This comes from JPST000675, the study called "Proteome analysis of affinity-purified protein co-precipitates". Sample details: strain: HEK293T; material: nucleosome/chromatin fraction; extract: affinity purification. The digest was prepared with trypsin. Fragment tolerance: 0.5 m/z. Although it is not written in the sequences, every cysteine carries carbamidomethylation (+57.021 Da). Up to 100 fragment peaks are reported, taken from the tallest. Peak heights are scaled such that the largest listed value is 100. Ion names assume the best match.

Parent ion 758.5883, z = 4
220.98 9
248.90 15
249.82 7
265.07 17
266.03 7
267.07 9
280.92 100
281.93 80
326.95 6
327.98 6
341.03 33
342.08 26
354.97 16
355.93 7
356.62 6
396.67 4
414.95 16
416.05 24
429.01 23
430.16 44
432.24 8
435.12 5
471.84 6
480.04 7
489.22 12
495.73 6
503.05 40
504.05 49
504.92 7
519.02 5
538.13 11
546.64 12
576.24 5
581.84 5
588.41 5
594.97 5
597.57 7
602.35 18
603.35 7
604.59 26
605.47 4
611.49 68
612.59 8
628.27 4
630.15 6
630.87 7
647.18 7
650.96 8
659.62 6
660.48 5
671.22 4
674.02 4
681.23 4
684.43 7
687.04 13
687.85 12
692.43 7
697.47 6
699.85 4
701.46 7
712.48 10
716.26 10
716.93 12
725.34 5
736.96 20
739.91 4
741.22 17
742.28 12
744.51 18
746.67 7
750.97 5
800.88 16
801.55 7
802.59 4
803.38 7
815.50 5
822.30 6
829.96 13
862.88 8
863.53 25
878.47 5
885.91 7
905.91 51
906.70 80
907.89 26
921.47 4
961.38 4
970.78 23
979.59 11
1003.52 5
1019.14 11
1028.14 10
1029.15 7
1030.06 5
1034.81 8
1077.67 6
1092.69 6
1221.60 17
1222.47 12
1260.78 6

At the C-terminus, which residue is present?
Arginine, written R.

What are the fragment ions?
y14^2 800.88 | y16^2 +PL 905.91 | y16^3 604.59 | y17^2 +E 970.78 | y18^2 +D 1028.14 | b6 647.18 | b8 +SE 863.53 | b8^2 432.24 | b9^2 +N 489.22 | b10^2 +D 546.64 | b11 +E 1221.60 | b11^2 611.49 | b15^2 829.96 | y18-H2O^2 1019.14 | b13^2 or b7-H2O 716.26 | b11 isotope 1222.47

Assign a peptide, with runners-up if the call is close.
#1 GHHVTDSENDEPLNLNASDSESEELHR | very strong, 99%

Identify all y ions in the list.
y14, y16, y17 and y18.